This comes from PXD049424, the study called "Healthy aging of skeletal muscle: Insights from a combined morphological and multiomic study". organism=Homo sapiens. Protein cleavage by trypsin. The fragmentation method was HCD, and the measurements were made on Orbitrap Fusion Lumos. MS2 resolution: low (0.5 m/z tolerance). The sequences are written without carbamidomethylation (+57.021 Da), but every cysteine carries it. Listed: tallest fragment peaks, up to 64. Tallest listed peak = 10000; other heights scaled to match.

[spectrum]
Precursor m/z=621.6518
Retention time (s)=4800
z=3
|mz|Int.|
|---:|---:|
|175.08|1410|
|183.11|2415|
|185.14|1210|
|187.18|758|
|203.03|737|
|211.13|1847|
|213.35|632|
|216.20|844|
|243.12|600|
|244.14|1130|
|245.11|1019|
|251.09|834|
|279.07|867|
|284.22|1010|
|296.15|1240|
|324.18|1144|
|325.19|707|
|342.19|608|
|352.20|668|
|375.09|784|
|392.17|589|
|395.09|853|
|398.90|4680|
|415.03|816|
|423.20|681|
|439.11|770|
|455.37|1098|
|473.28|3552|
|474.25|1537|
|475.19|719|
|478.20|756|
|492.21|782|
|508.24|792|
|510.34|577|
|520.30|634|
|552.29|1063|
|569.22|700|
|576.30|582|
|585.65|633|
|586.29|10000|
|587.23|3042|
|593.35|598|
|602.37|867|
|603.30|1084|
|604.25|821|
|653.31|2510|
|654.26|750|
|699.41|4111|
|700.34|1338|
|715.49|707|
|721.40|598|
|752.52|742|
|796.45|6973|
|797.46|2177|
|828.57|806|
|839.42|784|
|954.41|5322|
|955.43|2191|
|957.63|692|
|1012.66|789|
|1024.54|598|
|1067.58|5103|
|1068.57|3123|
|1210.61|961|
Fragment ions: 473.28 [y5] | 586.29 [y6 +I] | 699.41 [y7 +L] | 796.45 [y8 +P] | 398.90 [y8++] | 455.37 [y9++ +L] | 1024.54 [y10 +D] | 1210.61 [y11 +W] | 203.03 [b2 +DS] | 653.31 [b6] | 839.42 [b7 +W] | 954.41 [b8 +D] | 478.20 [b8++] | 1067.58 [b9 +L] | 244.14 [y2-H2O] | 569.22 [y6-NH3] | 185.14 [b2-H2O] | 284.22 [b3-H2O] | 175.08 [y1 or a2] | 474.25 [y5 isotope] | 587.23 [y6 isotope] | 654.26 [b6 isotope] | 700.34 [y7 isotope] | 797.46 [y8 isotope] | 955.43 [b8 isotope] | 1068.57 [b9 isotope]
Call: DSVTLHWDLPLID[Dehydrated]GGSR
How sure: 0.50
Competing matches: DSVTLHWDLPLIDGGS[Dehydrated]R - 0.40